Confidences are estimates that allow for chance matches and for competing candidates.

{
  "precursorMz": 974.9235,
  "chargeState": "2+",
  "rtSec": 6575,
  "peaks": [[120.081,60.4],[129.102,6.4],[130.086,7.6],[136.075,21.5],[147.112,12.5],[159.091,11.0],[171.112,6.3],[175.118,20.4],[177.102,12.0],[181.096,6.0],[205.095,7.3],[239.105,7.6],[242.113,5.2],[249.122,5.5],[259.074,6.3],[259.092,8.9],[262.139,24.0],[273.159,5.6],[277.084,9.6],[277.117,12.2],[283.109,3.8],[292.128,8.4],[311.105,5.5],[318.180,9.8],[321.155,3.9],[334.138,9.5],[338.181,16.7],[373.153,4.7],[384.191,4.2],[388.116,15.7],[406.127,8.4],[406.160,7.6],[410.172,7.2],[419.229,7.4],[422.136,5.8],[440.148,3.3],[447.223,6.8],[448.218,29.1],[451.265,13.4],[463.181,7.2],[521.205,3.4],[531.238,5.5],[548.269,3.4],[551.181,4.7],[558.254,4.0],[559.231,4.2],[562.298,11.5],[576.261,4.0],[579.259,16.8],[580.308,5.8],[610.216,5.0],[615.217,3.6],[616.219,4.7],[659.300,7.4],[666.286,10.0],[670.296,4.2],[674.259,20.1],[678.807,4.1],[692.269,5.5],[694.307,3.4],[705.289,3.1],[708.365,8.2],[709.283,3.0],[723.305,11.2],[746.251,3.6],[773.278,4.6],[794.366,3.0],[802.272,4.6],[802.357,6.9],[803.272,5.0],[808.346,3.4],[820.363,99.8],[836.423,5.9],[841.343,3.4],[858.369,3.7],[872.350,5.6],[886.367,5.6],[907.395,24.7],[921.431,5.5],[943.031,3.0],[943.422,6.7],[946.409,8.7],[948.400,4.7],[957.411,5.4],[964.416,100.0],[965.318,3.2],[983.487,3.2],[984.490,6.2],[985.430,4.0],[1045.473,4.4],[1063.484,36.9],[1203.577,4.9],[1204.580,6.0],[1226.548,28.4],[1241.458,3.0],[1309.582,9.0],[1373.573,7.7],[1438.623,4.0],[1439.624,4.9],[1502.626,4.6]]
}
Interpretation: IGFEEM(+15.99)YVGSPGSMWDK
Probability correct: 99%
Mods: oxidation on M6; Formula: C87H125N19O28S2; Theoretical neutral mass: 1947.8383 Da; Precursor mass error: -3.0 ppm; Backbone bonds with an ion: 14 of 16; Order not fixed by the main ion series: I1-G2, P11-G12
Fragment assignments: 120.081 immonium F, 129.102 y1-H2O, 130.086 y1-NH3, 136.075 immonium Y, 147.112 y1, 159.091 immonium W, 171.112 b2, 177.102 internal GF-CO, 205.095 internal GF, 242.113 internal GSP, 249.122 internal FE-CO, 259.074 internal EM(+15.99)-H2O, 259.092 internal EE, 262.139 y2, 277.084 internal EM(+15.99), 277.117 internal FE, 283.109 internal M(+15.99)Y-CO, 311.105 internal M(+15.99)Y, 318.180 b3, 334.138 internal GFE, 373.153 internal PGSM, 388.116 internal EEM(+15.99)-H2O, 406.127 internal EEM(+15.99), 406.160 internal FEE, 410.172 internal M(+15.99)YV, 419.229 a4, 422.136 internal EM(+15.99)Y-H2O, 440.148 internal EM(+15.99)Y, 447.223 b4, 448.218 y3, 463.181 internal GFEE, 548.269 a5, 558.254 b5-H2O, 559.231 internal PGSMW, 576.261 b5, 579.259 y4, 659.300 b6-CH4SO, 666.286 y5, 674.259 internal PGSMWD, 705.289 b6-H2O, 723.305 b6, 802.357 y7-H2O, 820.363 y7, 858.369 a7, 886.367 b7, 907.395 y8, 921.431 b8-CH4SO, 946.409 y9-H2O, 964.416 y9, 985.430 b8, 1045.473 y10-H2O, 1063.484 y10, 1309.582 y12-CH4SO, 1373.573 y12, 1438.623 y13-CH4SO, 1439.624 y13-CH4SO iso1, 1502.626 y13

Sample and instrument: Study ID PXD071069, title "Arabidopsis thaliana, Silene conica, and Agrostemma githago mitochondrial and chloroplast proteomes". Sample details: organism: Arabidopsis thaliana; strain: Col-0; material: purified chloroplasts from rosette leaves; time: about 9 weeks after sowing; medium: potting mix, short day (10 h light); extract: PreOmics iST lysis, S-trap tryptic digest. Cleaved with trypsin. Mass spectrometer Q Exactive HF, fragmentation HCD.